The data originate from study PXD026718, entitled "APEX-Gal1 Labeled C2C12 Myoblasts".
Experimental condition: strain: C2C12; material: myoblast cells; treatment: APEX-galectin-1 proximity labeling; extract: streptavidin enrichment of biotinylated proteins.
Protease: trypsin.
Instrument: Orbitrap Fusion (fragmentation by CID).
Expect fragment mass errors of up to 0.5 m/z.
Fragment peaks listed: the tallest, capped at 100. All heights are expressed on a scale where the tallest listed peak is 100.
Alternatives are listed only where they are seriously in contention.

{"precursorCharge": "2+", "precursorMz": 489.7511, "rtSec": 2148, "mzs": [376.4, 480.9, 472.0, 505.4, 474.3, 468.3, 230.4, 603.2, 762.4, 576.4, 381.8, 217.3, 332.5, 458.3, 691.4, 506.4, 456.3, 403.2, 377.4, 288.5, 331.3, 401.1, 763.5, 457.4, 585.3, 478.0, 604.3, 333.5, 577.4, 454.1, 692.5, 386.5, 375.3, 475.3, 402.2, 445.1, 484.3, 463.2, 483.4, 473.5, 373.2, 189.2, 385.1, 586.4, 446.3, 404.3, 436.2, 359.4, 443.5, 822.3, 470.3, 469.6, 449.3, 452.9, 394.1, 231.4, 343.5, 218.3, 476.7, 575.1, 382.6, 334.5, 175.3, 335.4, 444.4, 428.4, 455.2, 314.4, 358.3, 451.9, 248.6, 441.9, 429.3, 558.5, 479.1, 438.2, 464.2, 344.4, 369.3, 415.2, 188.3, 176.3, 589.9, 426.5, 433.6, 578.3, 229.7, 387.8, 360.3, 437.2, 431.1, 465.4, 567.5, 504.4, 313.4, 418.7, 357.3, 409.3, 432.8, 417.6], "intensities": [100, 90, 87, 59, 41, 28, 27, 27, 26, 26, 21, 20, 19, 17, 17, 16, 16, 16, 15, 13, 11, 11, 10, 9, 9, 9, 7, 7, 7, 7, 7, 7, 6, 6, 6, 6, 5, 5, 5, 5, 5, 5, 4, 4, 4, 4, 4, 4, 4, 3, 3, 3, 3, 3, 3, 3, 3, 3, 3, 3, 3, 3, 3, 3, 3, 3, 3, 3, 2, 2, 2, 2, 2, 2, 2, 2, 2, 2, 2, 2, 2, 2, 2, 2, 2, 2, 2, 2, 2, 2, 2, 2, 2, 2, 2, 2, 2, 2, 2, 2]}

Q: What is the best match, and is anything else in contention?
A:
1. SEADAEK(+229.16) [0.99]

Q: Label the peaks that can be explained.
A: 376.4 [y1], 505.4 [y2], 576.4 [y3], 691.4 [y4], 762.4 [y5], 381.8 [y5^2+], 217.3 [b2], 403.2 [b4], 474.3 [b5], 603.2 [b6], 456.3 [b5-H2O], 585.3 [b6-H2O], 189.2 [a2], 480.9 [precursor-H2O^2+], 377.4 [y1 isotope], 404.3 [b4 isotope], 475.3 [b5 isotope], 506.4 [y2 isotope], 577.4 [y3 isotope], 586.4 [b6-H2O isotope], 604.3 [b6 isotope], 692.5 [y4 isotope], 763.5 [y5 isotope]